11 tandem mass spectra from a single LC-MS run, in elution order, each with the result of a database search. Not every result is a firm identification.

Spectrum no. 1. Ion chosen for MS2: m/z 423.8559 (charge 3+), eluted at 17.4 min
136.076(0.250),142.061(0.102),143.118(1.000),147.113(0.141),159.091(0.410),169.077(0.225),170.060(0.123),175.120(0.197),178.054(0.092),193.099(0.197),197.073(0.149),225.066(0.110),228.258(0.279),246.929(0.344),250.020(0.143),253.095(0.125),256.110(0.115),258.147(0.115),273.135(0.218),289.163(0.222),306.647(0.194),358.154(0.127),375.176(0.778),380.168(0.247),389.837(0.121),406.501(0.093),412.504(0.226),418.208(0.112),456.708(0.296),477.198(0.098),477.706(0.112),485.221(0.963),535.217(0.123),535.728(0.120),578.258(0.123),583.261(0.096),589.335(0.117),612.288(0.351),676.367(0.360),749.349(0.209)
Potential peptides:
- NWGYHH[Carbamidomethyl]ENR | 0.75
- another sequence or form | 0.25
Measured neutral mass: 1268.546 Da
Assigned peaks: 175.120 [y1], 289.163 [y2], 418.208 [y3], 612.288 [y4], 306.647 [y4++], 749.349 [y5], 375.176 [y5++], 456.708 [y6++], 485.221 [y7++], 578.258 [y8++], 358.154 [b3], 273.135 [a2], 136.076 [Imm-Y], 159.091 [Imm-W]

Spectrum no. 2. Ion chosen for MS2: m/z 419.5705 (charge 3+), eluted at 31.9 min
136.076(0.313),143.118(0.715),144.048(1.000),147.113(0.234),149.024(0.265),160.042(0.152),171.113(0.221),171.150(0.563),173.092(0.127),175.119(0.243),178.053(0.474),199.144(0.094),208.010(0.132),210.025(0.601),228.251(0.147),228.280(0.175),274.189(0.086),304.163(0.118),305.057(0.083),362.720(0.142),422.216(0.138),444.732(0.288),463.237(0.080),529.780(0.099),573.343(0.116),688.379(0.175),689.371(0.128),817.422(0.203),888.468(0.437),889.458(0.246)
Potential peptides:
- VVGIAEDK[Carbamidomethyl]NVR | 0.60
- VVGIAED[Carbamidomethyl]KNVR | 0.10
- another sequence or form | 0.30
The fragments leave the site open.
Measured neutral mass: 1255.690 Da
Assigned peaks (top candidate): 175.119 [y1], 274.189 [y2], 573.343 [y4], 688.379 [y5], 817.422 [y6], 888.468 [y7], 444.732 [y7++], 529.780 [y9++], 199.144 [b2], 171.150 [a2]

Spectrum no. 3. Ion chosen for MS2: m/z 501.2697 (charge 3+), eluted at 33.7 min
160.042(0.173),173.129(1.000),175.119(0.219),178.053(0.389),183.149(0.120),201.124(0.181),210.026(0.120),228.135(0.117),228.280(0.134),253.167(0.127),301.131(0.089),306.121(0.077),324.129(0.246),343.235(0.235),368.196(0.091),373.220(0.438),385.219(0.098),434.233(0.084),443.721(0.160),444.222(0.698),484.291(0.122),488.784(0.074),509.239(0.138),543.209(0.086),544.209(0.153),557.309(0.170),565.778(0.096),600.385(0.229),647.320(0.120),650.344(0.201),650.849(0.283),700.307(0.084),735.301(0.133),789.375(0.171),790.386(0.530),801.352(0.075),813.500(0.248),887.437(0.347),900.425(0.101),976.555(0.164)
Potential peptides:
- SLGEHYNVVKPTR via the M+2 peak | 0.90
Molecular formula: C66H106N20O20 | Bond coverage: 8 of 12 | Protein match: Peroxisomal N(1)-acetyl-spermine/spermidine oxidase-like (LOC112454659, A0A6J1PRI6) | Measured neutral mass: 1500.787 Da (M+2 peak)
Assigned peaks: 175.119 [y1], 373.220 [y3], 600.385 [y5], 813.500 [y7], 976.555 [y8], 488.784 [y8++], 557.309 [y9++], 650.344 [y11++], 201.124 [b2], 801.352 [b7], 900.425 [b8], 484.291 [y4-NH3], 173.129 [a2], 306.121 [int. GEH-H2O], 324.129 [int. GEH], 650.849 [y11++ M+1]

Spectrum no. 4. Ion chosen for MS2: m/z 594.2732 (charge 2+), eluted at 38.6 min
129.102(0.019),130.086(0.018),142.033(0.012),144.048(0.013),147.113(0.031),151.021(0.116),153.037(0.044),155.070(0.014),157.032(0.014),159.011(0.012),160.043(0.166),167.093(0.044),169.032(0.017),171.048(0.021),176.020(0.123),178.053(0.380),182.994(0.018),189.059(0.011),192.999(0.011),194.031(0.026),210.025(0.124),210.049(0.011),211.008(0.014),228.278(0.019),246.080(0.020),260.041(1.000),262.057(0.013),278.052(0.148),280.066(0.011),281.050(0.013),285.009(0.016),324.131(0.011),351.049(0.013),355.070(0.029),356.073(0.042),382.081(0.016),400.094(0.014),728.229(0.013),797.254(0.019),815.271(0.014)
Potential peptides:
- [Carbamidomethyl]-HEDC[Carbamidomethyl]ESILK | 0.15
- [Carbamidomethyl]-HEDC[Carbamidomethyl]ESLLK | 0.15
- another sequence or form | 0.70
These differ only by I and L, which have the same mass.
Measured neutral mass: 1186.532 Da
Assigned peaks (top candidate): 147.113 [y1], 324.131 [b2], 728.229 [b5], 815.271 [b6], 129.102 [y1-H2O], 130.086 [y1-NH3], 797.254 [b6-H2O], 167.093 [a1]

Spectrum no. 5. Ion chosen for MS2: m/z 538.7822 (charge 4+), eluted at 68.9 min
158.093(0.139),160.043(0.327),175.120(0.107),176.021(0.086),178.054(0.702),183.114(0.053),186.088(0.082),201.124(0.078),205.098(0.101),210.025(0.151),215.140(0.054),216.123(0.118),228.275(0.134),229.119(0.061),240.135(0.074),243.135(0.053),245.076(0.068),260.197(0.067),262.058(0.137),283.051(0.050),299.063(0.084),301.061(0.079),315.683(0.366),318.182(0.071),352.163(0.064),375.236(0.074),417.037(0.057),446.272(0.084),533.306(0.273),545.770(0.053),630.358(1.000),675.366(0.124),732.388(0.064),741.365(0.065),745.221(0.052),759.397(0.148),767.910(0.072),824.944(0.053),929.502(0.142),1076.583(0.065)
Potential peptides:
- LDEFLANPETH[Carbamidomethyl]RIPSDLK | 0.30
- LDEFLANPE[Carbamidomethyl]THRIPSDLK | 0.05
- another sequence or form | 0.65
The fragments leave the site open.
Measured neutral mass: 2151.100 Da
Assigned peaks (top candidate): 260.197 [y2], 675.366 [y11++], 732.388 [y12++], 767.910 [y13++], 229.119 [b2], 759.397 [y13-NH3++], 201.124 [a2]

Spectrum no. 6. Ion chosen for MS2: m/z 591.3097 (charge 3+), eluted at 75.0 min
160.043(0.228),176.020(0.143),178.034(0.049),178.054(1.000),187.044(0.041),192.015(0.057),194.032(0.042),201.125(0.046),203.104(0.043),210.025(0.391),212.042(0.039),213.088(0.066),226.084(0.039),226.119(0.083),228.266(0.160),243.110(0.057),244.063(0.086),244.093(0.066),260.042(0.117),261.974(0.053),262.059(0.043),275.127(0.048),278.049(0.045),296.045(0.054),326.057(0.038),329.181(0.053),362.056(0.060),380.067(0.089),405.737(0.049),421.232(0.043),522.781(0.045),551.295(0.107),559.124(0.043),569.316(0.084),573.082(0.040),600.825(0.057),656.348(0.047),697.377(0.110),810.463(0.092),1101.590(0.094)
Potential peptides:
- ETVNQVGSFIQSH[Carbamidomethyl]LR | 0.35
- another sequence or form | 0.65
Measured neutral mass: 1770.907 Da
Assigned peaks: 569.316 [y4], 697.377 [y5], 810.463 [y6], 405.737 [y6++], 522.781 [y8++], 1101.590 [y9], 551.295 [y9++], 600.825 [y10++], 656.348 [y11-NH3++], 213.088 [b2-H2O], 203.104 [a2]

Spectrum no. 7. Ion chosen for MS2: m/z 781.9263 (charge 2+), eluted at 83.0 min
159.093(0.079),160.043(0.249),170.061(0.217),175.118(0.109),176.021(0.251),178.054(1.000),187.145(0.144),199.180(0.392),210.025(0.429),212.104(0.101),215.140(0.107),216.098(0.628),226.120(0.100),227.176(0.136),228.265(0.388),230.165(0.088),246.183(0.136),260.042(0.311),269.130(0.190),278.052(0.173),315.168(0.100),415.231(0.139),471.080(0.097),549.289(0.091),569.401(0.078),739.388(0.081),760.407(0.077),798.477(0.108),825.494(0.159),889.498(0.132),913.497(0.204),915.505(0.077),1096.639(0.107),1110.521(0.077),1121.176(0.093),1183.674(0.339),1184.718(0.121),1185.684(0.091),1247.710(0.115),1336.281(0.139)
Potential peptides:
- TNVSGTINLLQVM[Oxidation]R via the M+1 peak | 0.55
- another sequence or form | 0.45
Measured neutral mass: 1561.838 Da (M+1 peak)
Assigned peaks: 175.118 [y1], 549.289 [y4], 889.498 [y7], 1247.710 [y11], 216.098 [b2], 315.168 [b3], 825.494 [y7-CH4SO]

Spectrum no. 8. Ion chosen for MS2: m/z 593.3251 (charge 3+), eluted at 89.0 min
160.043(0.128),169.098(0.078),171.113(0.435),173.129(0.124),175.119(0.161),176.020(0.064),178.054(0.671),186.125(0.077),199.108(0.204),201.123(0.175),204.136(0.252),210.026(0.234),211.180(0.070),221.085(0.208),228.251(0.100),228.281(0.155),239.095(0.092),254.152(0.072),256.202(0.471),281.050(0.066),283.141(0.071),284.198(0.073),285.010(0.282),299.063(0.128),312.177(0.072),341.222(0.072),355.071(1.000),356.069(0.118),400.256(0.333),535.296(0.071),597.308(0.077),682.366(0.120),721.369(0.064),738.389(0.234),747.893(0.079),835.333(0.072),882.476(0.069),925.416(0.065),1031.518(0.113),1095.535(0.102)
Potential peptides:
- [Carbamidomethyl]-ILGLGDLGAHGM[Oxidation]GIPVGK | 0.40
- another sequence or form | 0.60
Measured neutral mass: 1776.953 Da
Assigned peaks: 204.136 [y2], 400.256 [y4], 747.893 [y16++], 171.113 [b1], 284.198 [b2], 341.222 [b3], 738.389 [b15++], 186.125 [y2-H2O], 256.202 [a2], 254.152 [int. PVG]

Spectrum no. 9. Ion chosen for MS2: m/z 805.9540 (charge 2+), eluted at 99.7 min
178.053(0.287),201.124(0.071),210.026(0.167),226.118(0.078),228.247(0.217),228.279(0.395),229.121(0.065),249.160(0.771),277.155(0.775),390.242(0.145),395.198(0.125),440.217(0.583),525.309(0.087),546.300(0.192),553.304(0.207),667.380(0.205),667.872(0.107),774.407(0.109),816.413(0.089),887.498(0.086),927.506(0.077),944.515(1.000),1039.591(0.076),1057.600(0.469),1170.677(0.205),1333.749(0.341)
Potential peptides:
- YIYLIGLLDRNEK via the M+1 peak | 0.99
Molecular formula: C75H120N18O21 | Bond coverage: 8 of 12 | Measured neutral mass: 1609.893 Da (M+1 peak)
Assigned peaks: 546.300 [y4], 774.407 [y6], 887.498 [y7], 944.515 [y8], 1057.600 [y9], 1170.677 [y10], 1333.749 [y11], 667.380 [y11++], 277.155 [b2], 440.217 [b3], 553.304 [b4], 667.872 [b11++], 1039.591 [y9-H2O], 249.160 [a2], 525.309 [a4], 201.124 [int. LD-CO], 229.121 [int. LD], 390.242 [int. IYL]

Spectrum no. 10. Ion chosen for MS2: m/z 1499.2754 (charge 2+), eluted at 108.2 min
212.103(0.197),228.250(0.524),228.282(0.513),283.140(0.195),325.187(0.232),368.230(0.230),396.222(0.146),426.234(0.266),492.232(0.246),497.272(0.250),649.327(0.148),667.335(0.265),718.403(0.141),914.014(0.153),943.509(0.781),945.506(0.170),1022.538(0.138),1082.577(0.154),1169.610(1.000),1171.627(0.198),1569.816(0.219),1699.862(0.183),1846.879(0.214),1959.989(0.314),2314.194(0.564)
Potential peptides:
- APNITSTPTGVLFEGETLPEPQLIEESK | 0.90
Molecular formula: C133H213N31O47 | Bond coverage: 8 of 27 | Measured neutral mass: 2996.536 Da
Assigned peaks: 492.232 [y4], 718.403 [y6], 943.509 [y8], 1169.610 [y10], 1569.816 [y14], 283.140 [b3], 396.222 [b4], 497.272 [b5], 667.335 [b7-H2O], 368.230 [a4], 212.103 [int. PN], 325.187 [int. PNI], 426.234 [int. PNIT]

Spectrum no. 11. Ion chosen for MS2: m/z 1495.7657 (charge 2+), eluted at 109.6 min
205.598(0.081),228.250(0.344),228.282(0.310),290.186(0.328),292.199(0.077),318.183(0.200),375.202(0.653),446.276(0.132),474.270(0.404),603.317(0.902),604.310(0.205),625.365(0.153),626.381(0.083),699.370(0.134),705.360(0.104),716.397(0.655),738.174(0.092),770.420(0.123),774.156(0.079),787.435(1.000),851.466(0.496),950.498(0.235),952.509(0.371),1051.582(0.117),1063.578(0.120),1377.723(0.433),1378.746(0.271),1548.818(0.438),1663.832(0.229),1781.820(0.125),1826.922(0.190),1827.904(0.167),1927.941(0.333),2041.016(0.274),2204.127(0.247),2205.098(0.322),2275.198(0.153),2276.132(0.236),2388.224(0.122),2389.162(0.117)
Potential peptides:
- [Carbamidomethyl]-LFGVELAYLTYDGNPTQVTPEHIIDK | 0.75
- another sequence or form | 0.25
Measured neutral mass: 2989.517 Da
Assigned peaks: 625.365 [y5], 851.466 [y7], 952.509 [y8], 1051.582 [y9], 1377.723 [y12], 1548.818 [y14], 1663.832 [y15], 1826.922 [y16], 1927.941 [y17], 2041.016 [y18], 2204.127 [y19], 2388.224 [y21], 318.183 [b2], 375.202 [b3], 474.270 [b4], 603.317 [b5], 716.397 [b6], 787.435 [b7], 950.498 [b8], 1063.578 [b9], 290.186 [a2], 446.276 [a4], 705.360 [int. PEHIID]

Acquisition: Derived from Temnothorax nylanderi. The study asks how the cestode Anomotaenia brevis changes its ant intermediate host Temnothorax nylanderi, which lives longer and changes behaviour and colour when infected. Haemolymph proteomes of infected ants and uninfected ants were compared to find parasite-secreted proteins and shifts in host proteins. The protein sample was treated with trypsin for digestion. The instrument was Q Exactive HF, and the fragmentation method was HCD.